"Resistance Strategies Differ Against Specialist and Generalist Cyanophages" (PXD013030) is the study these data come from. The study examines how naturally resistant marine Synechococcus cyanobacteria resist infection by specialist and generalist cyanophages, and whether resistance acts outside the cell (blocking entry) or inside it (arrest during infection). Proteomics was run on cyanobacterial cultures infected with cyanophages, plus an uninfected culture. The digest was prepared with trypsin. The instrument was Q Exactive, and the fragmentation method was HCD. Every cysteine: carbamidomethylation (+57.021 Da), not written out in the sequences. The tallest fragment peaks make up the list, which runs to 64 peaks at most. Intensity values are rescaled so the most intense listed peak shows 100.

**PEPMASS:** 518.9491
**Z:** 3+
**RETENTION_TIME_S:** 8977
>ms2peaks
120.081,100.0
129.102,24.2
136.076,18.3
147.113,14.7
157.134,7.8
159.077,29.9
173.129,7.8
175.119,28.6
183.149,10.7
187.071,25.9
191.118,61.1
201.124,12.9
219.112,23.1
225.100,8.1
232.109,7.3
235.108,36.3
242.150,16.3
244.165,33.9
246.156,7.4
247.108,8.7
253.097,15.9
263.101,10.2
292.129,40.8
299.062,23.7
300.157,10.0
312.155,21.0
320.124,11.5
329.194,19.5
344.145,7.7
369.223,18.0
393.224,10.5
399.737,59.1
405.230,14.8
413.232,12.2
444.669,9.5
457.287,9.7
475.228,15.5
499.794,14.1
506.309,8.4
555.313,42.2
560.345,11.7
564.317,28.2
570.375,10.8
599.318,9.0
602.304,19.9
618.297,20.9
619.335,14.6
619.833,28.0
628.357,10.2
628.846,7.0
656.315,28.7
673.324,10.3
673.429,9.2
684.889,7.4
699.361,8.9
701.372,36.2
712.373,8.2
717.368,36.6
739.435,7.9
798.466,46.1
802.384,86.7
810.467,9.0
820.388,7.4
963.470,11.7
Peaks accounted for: 159.077: a2; 175.119: y1; 187.071: b2; 300.157: b3; 329.194: y3; 399.737: y7++; 457.287: y4; 499.794: y9++; 555.313: y10-H2O++; 564.317: y10++; 570.375: y5; 619.335: y11-H2O++; 619.833: y11-NH3++; 684.889: y12++; 798.466: y7
Proposed sequence: DALQESLPMLKPGR
Chance of being right: 99%
Mods: none
Chemical formula: C67H115N19O21S
Explained intensity: 28%
Neutral mass: 1553.825 Da